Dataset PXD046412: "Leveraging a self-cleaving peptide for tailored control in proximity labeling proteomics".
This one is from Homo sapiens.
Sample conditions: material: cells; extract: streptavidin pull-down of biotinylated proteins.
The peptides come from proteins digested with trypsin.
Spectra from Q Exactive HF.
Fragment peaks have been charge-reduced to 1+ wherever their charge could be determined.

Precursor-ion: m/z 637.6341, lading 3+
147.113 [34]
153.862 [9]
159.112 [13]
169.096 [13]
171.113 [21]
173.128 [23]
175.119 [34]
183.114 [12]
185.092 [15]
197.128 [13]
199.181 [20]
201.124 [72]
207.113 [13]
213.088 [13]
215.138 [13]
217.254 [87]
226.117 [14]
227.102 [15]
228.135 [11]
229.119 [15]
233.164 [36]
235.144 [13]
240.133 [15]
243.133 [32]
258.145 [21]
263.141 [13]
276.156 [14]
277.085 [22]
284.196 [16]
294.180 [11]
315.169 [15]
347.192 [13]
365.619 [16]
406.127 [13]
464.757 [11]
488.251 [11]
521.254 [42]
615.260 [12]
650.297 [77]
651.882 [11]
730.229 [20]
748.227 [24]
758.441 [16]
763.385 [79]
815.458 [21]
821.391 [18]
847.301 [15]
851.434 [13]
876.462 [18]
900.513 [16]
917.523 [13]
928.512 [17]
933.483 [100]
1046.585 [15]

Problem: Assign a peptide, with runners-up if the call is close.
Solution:
1. M[+15.9949]EEDGSTVLGLLESSAEK: confident, 99%

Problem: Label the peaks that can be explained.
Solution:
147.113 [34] y1
153.862 [9] none
159.112 [13] none
169.096 [13] none
171.113 [21] none
173.128 [23] none
175.119 [34] none
183.114 [12] none
185.092 [15] none
197.128 [13] none
199.181 [20] none
201.124 [72] none
207.113 [13] none
213.088 [13] b2-CH4SO
215.138 [13] none
217.254 [87] none
226.117 [14] none
227.102 [15] none
228.135 [11] none
229.119 [15] none
233.164 [36] none
235.144 [13] none
240.133 [15] none
243.133 [32] none
258.145 [21] y2-H2O
263.141 [13] none
276.156 [14] y2
277.085 [22] b2
284.196 [16] internal LGL
294.180 [11] none
315.169 [15] none
347.192 [13] y3
365.619 [16] none
406.127 [13] b3
464.757 [11] none
488.251 [11] none
521.254 [42] y5
615.260 [12] none
650.297 [77] y6
651.882 [11] none
730.229 [20] none
748.227 [24] none
758.441 [16] none
763.385 [79] y7
815.458 [21] none
821.391 [18] none
847.301 [15] b8-H2O
851.434 [13] none
876.462 [18] y8
900.513 [16] none
917.523 [13] none
928.512 [17] none
933.483 [100] y9
1046.585 [15] y10

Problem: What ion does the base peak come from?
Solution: Ion: y9. m/z: 933.483. Corresponds to the last 9 residues (GLLESSAEK), charge 1+.

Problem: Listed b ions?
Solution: b2 and b3.

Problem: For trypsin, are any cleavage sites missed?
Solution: No.

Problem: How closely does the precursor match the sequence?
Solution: Calculated m/z: 637.6348; error: -1.1 ppm.